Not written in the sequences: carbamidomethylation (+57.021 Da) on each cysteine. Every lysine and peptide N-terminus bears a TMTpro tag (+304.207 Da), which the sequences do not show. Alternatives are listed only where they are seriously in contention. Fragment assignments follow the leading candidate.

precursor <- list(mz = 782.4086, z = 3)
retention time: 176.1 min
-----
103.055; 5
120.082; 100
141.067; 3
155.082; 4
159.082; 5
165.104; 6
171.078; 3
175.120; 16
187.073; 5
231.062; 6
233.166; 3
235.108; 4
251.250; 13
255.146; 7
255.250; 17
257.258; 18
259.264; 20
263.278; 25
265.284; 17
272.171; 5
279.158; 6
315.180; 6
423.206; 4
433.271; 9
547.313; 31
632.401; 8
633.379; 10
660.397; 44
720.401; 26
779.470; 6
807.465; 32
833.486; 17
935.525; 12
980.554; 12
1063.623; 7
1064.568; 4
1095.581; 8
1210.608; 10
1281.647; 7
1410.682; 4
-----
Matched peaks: 175.120 -> y1 +R, 272.171 -> y2 +P, 720.401 -> y6, 833.486 -> y7 +L, 980.554 -> y8 +F, 1095.581 -> y9 +D, 1210.608 -> y10 +D, 1281.647 -> y11 +A, 1410.682 -> y12 +E, 433.271 -> b1 +Q, 547.313 -> b2 +N, 660.397 -> b3 +L, 807.465 -> b4 +F, 935.525 -> b5 +Q, 1064.568 -> b6 +E, 255.146 -> y2-NH3, 632.401 -> a3, 779.470 -> a4, 187.073 -> int. AD, 231.062 -> int. DD, 120.082 -> imm F
Top candidate: QNLFQEADDFLSTFLPR - 0.99
PTMs: only the fixed ones
Error: +0.7 ppm
Matched intensity: 67%
Bonds covered: 13 of 16
Source protein: Proteasome activator complex subunit 2 (Psme2, G3HDE3)
Location: 22-38
Species: Cricetulus griseus
Precursor neutral mass: 2344.204 Da

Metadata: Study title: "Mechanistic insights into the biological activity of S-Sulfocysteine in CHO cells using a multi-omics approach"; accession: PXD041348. Species: Cricetulus griseus. Digestion protease: trypsin. Spectra were acquired on timsTOF Pro.